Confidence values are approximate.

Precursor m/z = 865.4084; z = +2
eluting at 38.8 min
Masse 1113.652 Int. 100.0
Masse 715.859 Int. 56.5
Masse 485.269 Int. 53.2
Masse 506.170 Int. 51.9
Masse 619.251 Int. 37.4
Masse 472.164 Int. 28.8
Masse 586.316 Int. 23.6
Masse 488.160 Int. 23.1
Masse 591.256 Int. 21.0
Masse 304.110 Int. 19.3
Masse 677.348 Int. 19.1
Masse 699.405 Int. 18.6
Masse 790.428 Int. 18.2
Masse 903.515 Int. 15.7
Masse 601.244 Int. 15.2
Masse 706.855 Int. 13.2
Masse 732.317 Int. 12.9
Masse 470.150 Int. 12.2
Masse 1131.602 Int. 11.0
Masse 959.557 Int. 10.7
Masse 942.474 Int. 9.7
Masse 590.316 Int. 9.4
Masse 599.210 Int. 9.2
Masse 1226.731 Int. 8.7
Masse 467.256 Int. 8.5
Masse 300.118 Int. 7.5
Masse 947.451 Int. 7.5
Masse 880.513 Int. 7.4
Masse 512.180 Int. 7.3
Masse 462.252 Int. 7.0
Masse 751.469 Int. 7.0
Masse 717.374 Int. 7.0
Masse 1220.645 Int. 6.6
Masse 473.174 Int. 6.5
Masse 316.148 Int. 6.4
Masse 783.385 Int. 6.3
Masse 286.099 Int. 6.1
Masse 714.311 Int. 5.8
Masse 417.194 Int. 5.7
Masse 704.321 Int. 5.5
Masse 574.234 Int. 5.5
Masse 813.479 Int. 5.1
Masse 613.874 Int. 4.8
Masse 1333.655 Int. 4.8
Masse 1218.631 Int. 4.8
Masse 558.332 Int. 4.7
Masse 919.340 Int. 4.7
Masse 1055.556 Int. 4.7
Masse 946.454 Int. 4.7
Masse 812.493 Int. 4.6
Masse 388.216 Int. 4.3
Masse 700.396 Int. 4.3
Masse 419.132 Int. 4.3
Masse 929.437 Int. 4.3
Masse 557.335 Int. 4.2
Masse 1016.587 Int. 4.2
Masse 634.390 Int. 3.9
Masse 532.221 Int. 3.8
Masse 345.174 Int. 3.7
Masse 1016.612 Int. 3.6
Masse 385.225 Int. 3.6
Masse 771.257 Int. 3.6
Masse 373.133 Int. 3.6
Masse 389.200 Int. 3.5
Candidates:
#1 C[+39.9949]GVPDSGDFLLTPGSPK (70%)
#2 other (30%)
Annotated peaks: PDS internal 300.118, y4 388.216, y5-H2O 467.256, PDSGD internal 472.164, y5 485.269, b5 512.180, y6 586.316, b6 599.210, y7 699.405, y14-H2O^2 706.855, y14^2 715.859, b8 771.257, y8 812.493, y9 959.557, y11 1131.602, y12 1218.631, y13 1333.655

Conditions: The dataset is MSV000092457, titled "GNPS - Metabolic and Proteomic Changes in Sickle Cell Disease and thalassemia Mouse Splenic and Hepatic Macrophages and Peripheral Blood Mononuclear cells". Sample: Mus musculus. The study asks how macrophage metabolism and proteome are reprogrammed in two mouse models of beta-globin disorders: Berkeley sickle cell mice (Berk-ss) and beta-thalassemia mice (Hbbth3/+). Both are compared with background C57BL6/J mice. Spleen macrophages, liver macrophages and peripheral blood mononuclear cells were profiled by metabolomics and proteomics. Conditions of this sample: material: spleen macrophages; health: beta-thalassemia; genotype: Hbbth3/+ (heterozygous beta1/beta2 globin deletion). The proteins were cleaved with trypsin. Acquisition was done on timsTOF Pro 2.